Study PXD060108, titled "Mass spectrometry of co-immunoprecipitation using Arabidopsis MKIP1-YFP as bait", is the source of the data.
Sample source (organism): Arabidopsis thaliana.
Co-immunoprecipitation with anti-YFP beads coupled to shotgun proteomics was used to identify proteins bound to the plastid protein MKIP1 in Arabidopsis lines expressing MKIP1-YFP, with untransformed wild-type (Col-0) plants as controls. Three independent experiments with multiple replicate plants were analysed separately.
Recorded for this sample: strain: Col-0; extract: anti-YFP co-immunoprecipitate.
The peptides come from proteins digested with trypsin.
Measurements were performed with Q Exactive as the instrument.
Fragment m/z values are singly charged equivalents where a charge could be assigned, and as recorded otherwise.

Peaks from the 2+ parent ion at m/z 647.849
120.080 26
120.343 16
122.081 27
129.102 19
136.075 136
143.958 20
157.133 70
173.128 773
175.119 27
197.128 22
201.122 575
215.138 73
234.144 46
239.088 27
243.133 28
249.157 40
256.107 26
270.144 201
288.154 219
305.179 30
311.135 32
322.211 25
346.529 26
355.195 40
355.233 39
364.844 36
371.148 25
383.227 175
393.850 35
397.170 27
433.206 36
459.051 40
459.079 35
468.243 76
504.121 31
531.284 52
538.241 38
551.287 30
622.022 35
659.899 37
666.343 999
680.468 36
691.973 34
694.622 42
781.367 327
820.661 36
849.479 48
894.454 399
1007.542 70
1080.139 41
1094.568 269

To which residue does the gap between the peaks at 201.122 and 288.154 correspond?
The gap amounts to 87.032; the matching residue is serine (S) at residue mass 87.032.

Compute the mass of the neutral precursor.
1293.683 Da, obtained as 2 × (m/z − 1.00728).

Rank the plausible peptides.
SLSLLDPTYASK [very strong, 99%]

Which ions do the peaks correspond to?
[(129.102, "y1-H2O"), (136.075, "imm. Y"), (173.128, "a2"), (201.122, "b2"), (234.144, "y2"), (270.144, "b3-H2O"), (288.154, "b3"), (305.179, "y3"), (383.227, "b4-H2O"), (433.206, "internal PTYA"), (468.243, "y4"), (666.343, "y6"), (781.367, "y7"), (894.454, "y8"), (1007.542, "y9"), (1094.568, "y10")]

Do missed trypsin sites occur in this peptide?
No, none.

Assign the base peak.
m/z 666.343 is labelled y6, which refers to the last 6 residues (PTYASK), charge 1+.

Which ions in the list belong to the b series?
b2 and b3.